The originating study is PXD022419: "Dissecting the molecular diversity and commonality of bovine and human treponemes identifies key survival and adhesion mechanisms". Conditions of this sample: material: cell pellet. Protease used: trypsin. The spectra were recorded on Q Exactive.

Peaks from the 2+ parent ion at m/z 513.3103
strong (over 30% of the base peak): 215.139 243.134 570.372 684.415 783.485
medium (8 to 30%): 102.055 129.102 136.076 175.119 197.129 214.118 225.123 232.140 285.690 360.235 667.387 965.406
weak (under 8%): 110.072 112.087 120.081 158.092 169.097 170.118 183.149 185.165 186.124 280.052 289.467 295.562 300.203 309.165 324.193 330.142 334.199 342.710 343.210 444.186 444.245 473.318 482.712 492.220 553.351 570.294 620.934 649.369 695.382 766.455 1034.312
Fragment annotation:
* 102.055 = a1
* 112.087 = immonium R-17
* 158.092 = y1-17
* 175.119 = y1
* 186.124 = int. KG
* 214.118 = int. VN
* 215.139 = a2
* 225.123 = b2-18
* 232.140 = y2
* 243.134 = b2
* 285.690 = y5^2
* 324.193 = b3-18
* 334.199 = y6-17^2
* 342.710 = y6^2
* 343.210 = y3-17
* 360.235 = y3
* 473.318 = y4
* 553.351 = y5-17
* 570.372 = y5
* 667.387 = y6-17
* 684.415 = y6
* 766.455 = y7-17
* 783.485 = y7
Sequences that fit:
  ELVNPIKGR: firm
Modified residues: none | Formula: C45H80N14O13 | Monoisotopic mass: 1024.6029 Da | Precursor error: +3.0 ppm | Share of listed intensity explained: 77% | Cleavages seen: 7 of 8 | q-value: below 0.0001 | Order not shown by the fragments: E1-L2